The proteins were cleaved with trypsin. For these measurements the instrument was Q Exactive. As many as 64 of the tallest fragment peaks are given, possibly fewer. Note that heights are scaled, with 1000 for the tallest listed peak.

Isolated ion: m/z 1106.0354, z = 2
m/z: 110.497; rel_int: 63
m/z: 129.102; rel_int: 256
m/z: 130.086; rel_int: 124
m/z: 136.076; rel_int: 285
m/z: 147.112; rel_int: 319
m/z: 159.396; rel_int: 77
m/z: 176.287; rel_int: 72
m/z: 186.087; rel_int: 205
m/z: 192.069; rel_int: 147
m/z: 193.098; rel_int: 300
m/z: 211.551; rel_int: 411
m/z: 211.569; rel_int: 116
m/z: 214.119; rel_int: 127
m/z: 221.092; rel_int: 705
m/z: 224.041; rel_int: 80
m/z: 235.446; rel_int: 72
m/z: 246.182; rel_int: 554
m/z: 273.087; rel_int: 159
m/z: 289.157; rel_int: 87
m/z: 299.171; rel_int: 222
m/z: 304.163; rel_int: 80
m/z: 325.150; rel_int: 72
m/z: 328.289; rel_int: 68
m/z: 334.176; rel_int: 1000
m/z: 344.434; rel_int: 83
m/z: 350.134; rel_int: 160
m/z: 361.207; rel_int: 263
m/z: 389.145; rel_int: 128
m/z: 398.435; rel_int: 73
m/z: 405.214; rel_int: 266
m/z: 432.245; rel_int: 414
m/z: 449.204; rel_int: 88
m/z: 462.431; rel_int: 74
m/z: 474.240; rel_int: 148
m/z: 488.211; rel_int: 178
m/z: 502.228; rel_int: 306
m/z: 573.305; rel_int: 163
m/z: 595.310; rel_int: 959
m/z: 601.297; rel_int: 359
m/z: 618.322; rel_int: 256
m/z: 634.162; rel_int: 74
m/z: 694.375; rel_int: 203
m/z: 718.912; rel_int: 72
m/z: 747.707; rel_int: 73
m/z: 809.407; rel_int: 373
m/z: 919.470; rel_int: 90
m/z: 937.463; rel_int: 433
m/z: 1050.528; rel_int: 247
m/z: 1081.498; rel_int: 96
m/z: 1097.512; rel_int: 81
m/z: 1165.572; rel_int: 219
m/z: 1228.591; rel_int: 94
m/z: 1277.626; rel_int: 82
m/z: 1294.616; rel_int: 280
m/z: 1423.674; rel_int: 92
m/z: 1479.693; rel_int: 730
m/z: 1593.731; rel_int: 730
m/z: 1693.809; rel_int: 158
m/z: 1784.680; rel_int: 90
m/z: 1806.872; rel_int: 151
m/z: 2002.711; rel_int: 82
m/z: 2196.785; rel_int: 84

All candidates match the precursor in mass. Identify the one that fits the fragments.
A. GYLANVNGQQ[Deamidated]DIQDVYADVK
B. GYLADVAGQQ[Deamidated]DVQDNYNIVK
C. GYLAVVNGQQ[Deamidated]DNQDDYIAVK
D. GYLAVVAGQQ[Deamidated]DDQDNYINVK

Result: A, GYLANVNGQQ[Deamidated]DIQDVYADVK. For the b and y ions, the match counts are 17 for A, 6 for B, 6 for C and 6 for D.

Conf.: fairly high, 95%
Matched peaks: 334.176 b3, 595.310 y5, 1479.693 y13, 1593.731 y14, 221.092 b2, 246.182 y2, 937.463 y8, 432.245 y4, 809.407 y7, 601.297 b6-17, 147.112 y1, 502.228 b5-17, 193.098 a2, 136.076 Y immonium, 1294.616 y11, 405.214 b4, 361.207 y3, 129.102 y1-18, 618.322 b6, 299.171 int. LAN, 1165.572 y10, 186.087 int. AN, 694.375 y6, 350.134 int. YAD, 1806.872 y16, 214.119 int. NV, 130.086 y1-17, 449.204 int. DVYA, 1097.512 parent-17^2